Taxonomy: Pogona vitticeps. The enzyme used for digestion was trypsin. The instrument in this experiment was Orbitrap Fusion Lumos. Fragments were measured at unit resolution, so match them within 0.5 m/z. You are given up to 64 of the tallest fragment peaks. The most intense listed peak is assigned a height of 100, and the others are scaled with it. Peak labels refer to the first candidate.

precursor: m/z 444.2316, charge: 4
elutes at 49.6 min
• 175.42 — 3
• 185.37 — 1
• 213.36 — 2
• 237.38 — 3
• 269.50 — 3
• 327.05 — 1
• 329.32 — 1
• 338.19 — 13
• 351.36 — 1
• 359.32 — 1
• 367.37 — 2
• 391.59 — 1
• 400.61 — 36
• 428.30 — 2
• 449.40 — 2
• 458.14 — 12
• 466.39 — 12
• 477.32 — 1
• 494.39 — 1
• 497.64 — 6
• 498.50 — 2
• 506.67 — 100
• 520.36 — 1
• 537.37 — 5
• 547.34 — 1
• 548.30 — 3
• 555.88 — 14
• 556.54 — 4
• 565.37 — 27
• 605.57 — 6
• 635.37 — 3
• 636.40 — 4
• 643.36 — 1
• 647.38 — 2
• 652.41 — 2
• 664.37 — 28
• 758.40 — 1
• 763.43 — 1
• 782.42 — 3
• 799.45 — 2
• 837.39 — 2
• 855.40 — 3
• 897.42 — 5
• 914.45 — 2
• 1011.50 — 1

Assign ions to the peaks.
y1 at 175.42, y6(2+) at 400.61, y7(2+) at 458.14, y8(2+) at 506.67, y8(3+) at 338.19, y9(2+) at 555.88, b2 at 237.38, b4 at 466.39, b6 at 664.37, y5-NH3 at 635.37, b6-NH3 at 647.38, a5 at 537.37, a6 at 636.40, y4 or b5 at 565.37

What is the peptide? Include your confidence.
VHNDVVVPDFSAYRR
Estimated probability: 99%

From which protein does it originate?
Cytochrome b-c1 complex subunit Rieske, mitochondrial (UQCRFS1, A0A6J0V2W8), residues 71 to 85.

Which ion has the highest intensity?
m/z 506.67 = y8(2+); the last 8 residues (PDFSAYRR), charge 2+.